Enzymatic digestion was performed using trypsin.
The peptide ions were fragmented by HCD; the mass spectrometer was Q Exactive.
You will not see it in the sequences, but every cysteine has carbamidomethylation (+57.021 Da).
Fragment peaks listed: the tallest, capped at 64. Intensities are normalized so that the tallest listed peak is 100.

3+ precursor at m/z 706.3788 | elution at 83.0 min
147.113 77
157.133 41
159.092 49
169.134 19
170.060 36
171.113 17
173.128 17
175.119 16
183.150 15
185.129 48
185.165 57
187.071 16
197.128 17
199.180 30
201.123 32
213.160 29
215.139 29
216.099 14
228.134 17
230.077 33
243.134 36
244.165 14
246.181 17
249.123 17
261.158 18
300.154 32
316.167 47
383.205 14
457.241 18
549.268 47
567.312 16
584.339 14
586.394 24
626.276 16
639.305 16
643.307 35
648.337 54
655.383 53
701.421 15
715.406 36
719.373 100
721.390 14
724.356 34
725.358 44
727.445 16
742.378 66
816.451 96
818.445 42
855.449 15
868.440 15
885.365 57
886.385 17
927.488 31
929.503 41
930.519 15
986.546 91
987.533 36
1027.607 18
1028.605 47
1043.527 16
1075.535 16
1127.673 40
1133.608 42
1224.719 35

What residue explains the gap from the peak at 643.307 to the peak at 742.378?
gap=99.071; residue=valine (V); residue mass=99.068

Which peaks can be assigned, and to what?
147.113 is y1 +K, 246.181 is y2 +V, 586.394 is y5 +NLL, 701.421 is y6 +D, 816.451 is y7 +D, 986.546 is y9 +GI, 1133.608 is y10 +F, 567.312 is y10^2+, 216.099 is b2 +NT, 457.241 is b4 +QL, 643.307 is b6 +DA, 742.378 is b7 +V, 855.449 is b8 +I, 626.276 is b6-17, 724.356 is b7-18, 725.358 is b7-17, 316.167 is a3, 300.154 is internal-LDA

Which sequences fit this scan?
{"NTQLDAVIEFGIDDNLLVK": 0.99}

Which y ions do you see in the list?
y1, y2, y5, y6, y7, y9 and y10.

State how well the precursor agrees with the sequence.
The calculated m/z equals 706.3757; accordingly, the error equals +4.4 ppm.

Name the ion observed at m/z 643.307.
You are looking at b6 at m/z 643.307, which corresponds to the first 6 residues (NTQLDA), charge 1+.

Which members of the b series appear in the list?
b2, b4, b6, b7 and b8.